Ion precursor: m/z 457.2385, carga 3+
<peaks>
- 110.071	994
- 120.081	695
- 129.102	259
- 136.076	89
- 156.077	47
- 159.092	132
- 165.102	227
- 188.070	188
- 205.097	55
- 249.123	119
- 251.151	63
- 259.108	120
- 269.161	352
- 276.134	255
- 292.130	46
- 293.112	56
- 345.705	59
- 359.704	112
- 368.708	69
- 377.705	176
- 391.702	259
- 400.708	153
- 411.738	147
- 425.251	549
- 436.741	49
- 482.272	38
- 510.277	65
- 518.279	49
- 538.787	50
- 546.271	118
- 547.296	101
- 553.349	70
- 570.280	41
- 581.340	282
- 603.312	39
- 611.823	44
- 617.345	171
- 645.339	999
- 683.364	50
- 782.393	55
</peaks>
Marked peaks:
205.097: y1
547.296: y8^2
611.823: y9^2
570.280: b4
683.364: b5
538.787: y8-17^2
603.312: y9-17^2
259.108: b2-18
510.277: b8-18^2
249.123: a2
110.071: imm(H)
120.081: imm(F)
159.092: imm(W)
Ranking: {"FEHRIPKEQW": "high, 99%"}
Mods: none
Chemical formula: C64H92N18O16
Monoisotopic mass: 1368.6939 Da
Precursor mass error: -0.1 ppm
Backbone bonds with an ion: 5 of 9
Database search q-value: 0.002
Order taken from the database: H3-R4, P6-Q9

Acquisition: The study covers Escherichia coli and Homo sapiens. Sample conditions: strain: A549; material: cells. The spectra come from peptides that were not subjected to protease digestion. MS2 spectra: HCD, acquired on Orbitrap Exploris 480.